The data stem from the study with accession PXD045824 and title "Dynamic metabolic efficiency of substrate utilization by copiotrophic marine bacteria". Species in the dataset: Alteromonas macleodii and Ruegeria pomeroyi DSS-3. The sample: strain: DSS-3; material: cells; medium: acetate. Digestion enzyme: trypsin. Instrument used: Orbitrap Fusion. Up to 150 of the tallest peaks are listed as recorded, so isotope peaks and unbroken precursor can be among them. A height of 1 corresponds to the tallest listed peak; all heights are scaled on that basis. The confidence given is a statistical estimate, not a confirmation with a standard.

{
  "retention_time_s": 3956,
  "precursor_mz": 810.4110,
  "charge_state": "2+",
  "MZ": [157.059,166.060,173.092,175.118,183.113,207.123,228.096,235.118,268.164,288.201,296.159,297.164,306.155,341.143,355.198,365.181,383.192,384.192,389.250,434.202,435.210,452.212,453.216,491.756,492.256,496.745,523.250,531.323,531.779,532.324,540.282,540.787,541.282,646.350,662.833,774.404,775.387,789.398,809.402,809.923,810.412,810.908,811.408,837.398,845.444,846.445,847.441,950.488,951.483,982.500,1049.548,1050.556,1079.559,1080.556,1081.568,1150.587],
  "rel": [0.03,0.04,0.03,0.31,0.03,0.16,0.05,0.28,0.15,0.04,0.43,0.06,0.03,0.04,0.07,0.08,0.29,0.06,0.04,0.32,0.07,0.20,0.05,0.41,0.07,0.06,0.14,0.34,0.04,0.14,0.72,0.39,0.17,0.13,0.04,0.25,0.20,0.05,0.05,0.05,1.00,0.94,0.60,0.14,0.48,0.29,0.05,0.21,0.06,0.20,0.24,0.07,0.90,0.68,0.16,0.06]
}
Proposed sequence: (-17.03)-QALSSAPHAQDAATLR - 99%
Elemental formula: C68H110N22O24
Theoretical neutral mass: 1618.8063 Da
Error: +0.7 ppm
Explained intensity: 84%
Protein match: 2`,3`-cyclic-nucleotide 2`-phosphodiesterase, putative (SPO3542, Q5LMM1)
Position in protein: 6-21
Order taken from the database: Q1-L3
Marked peaks: 173.092: internal-AT | 175.118: y_1 | 207.123: internal-PH-CO | 235.118: internal-PH | 268.164: a_3 | 288.201: y_2 | 296.159: b_3 | 297.164: b_3 M+1 | 306.155: internal-APH | 355.198: a_4 | 365.181: b_4-H2O | 383.192: b_4 | 384.192: b_4 M+1 | 389.250: y_3 | 452.212: b_5-H2O | 453.216: b_5-H2O M+1 | 491.756: y_9^2 | 492.256: y_9^2 M+1 | 523.250: b_6-H2O | 531.323: y_5 | 532.324: y_5 M+1 | 540.282: y_10^2 | 540.787: y_10^2 M+1 | 646.350: y_6 | 662.833: y_13^2 | 774.404: y_7 | 810.412: precursor^2 | 810.908: precursor^2 M+1 | 811.408: precursor^2 M+2 | 845.444: y_8 | 846.445: y_8 M+1 | 847.441: y_8 M+2 | 982.500: y_9 | 1079.559: y_10 | 1080.556: y_10 M+1 | 1081.568: y_10 M+2 | 1150.587: y_11